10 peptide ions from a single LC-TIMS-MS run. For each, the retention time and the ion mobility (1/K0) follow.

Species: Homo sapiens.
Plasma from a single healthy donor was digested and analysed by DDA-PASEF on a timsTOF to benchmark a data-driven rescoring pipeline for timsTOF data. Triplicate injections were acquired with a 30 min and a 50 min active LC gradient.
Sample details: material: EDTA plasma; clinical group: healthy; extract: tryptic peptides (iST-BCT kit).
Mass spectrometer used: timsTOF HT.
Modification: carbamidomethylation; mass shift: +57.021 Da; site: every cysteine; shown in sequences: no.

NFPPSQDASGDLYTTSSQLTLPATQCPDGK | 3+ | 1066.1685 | 28.0 min | 1.103
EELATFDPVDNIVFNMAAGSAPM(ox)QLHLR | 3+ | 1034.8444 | 32.6 min | 1.111
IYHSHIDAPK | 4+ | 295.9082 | 11.0 min | 0.651
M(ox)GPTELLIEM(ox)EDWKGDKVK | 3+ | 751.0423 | 24.2 min | 0.979
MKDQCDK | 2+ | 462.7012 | 0.0 min | 0.772
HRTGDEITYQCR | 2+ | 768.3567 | 10.8 min | 0.969
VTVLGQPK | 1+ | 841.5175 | 15.9 min | 1.130
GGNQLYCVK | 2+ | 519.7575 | 15.7 min | 0.836
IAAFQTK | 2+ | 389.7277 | 14.9 min | 0.719
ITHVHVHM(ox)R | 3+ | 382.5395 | 7.2 min | 0.710